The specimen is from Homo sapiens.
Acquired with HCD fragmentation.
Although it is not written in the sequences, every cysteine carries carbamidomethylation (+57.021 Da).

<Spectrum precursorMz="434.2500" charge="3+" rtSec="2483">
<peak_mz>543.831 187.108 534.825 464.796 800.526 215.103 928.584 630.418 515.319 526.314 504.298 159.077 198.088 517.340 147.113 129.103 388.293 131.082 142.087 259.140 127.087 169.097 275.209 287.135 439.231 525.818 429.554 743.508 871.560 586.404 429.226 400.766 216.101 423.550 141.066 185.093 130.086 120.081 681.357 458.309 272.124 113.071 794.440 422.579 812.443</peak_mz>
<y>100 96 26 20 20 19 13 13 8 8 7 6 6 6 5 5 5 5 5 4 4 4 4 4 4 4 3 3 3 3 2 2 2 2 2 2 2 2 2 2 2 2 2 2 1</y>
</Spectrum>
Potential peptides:
  DVGTGAGLLEIKK, probability 90%
PTMs: none
Formula: C57H101N15O19
Theoretical neutral mass: 1299.7398 Da
Precursor error: -8.9 ppm
Neutral mass: 1299.728 Da
Order not fixed by the main ion series: D1-V2
Annotation:
129.103 → y1-H2O
130.086 → y1-NH3
131.082 → internal GT-CO
141.066 → internal GT-H2O
147.113 → y1
159.077 → internal GT
187.108 → a2
198.088 → internal GTG-H2O
215.103 → b2
216.101 → internal GTG
272.124 → b3
275.209 → y2
287.135 → internal GTGA
388.293 → y3
400.766 → y7++
464.796 → y9++
515.319 → y10++
517.340 → y4
534.825 → y11-H2O++
543.831 → y11++
630.418 → y5
743.508 → y6
800.526 → y7
871.560 → y8
928.584 → y9